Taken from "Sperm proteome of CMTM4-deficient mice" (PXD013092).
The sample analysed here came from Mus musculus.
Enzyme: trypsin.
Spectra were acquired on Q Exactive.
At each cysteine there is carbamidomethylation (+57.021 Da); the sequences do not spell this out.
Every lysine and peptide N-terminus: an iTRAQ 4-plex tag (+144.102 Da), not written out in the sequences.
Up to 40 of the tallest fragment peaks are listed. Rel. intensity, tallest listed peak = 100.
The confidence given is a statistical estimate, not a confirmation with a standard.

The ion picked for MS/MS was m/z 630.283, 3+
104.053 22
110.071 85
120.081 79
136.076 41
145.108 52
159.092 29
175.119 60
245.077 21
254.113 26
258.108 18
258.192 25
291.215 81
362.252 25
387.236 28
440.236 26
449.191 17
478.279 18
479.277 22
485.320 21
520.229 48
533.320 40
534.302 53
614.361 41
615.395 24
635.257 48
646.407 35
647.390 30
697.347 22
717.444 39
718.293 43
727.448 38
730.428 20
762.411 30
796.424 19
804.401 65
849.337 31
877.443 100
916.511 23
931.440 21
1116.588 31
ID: IEFLDDVM(ox)MDACNR - 60%; else IEFLDDVMM(ox)DACNR - 40%
Protein's organism: Mus musculus; Precursor neutral mass: 1887.827 Da
Peak identities, taking the likeliest candidate: 104.053 [imm(M)]; 120.081 [imm(F)]; 145.108 [cleaved tag]; 175.119 [y1]; 258.192 [b1]; 387.236 [b2]; 449.191 [y3]; 520.229 [y4]; 534.302 [b3]; 635.257 [y5]; 647.390 [b4]; 762.411 [b5]; 849.337 [y7-CH4SO]; 877.443 [b6]